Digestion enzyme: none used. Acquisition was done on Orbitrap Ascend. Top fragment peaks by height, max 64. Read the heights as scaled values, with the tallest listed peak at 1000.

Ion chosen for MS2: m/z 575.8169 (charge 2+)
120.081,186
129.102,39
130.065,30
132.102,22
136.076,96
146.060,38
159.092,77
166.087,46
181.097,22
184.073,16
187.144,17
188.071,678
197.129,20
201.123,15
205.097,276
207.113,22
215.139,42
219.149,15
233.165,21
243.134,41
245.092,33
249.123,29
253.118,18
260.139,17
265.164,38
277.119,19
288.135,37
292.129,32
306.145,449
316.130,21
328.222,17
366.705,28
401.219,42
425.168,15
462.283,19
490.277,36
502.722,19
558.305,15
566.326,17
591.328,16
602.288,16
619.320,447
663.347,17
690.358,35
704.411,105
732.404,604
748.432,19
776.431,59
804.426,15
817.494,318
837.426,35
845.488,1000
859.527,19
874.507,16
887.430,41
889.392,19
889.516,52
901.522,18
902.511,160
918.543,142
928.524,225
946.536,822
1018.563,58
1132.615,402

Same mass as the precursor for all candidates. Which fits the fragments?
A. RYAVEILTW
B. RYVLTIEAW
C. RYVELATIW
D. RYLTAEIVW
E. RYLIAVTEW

Choose A, RYAVEILTW.

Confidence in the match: very high, 99%
Matched peaks:
ion	m/z
y1+	205.097
y2+	306.145
b4+	490.277
b5+	619.320
b6+	732.404
b6++	366.705
b7+	845.488
b8+	946.536
y2-H2O+	288.135
y3-H2O+	401.219
b5-NH3+	602.288
b8-H2O+	928.524
a4+	462.283
a5+	591.328
a6+	704.411
a7+	817.494
a8+	918.543
internal-LT-CO	187.144
internal-LT-H2O	197.129
internal-LT	215.139
internal-EI	243.134
internal-ILT	328.222
imm. Y	136.076
imm. W	159.092